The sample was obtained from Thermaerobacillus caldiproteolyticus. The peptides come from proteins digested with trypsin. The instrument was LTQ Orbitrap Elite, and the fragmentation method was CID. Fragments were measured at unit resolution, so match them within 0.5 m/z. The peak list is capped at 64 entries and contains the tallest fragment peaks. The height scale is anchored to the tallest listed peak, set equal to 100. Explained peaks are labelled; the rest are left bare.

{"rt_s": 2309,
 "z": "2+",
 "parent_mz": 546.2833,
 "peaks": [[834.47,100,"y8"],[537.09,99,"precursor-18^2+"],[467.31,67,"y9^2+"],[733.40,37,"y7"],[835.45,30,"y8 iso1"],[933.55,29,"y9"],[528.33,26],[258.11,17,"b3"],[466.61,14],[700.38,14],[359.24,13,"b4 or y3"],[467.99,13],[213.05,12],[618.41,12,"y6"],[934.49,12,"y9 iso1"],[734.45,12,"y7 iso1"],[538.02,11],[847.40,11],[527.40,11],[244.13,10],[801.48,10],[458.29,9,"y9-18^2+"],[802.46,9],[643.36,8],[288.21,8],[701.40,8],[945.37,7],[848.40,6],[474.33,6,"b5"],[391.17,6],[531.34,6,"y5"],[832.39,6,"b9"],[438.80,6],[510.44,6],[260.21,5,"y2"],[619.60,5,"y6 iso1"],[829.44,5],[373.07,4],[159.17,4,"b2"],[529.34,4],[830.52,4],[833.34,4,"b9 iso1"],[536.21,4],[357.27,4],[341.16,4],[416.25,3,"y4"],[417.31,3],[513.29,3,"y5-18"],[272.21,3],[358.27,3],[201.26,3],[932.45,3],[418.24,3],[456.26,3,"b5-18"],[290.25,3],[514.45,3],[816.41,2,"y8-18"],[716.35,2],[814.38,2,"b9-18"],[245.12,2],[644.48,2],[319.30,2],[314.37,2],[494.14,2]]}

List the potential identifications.
SAVTDSDGVIK, firm

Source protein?
Tryptophan--tRNA ligase (trpS, A0A7V9Z6J0), residues 219 to 229.

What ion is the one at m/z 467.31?
Peak at m/z 467.31, assigned y9^2+: the last 9 residues (VTDSDGVIK), charge 2+.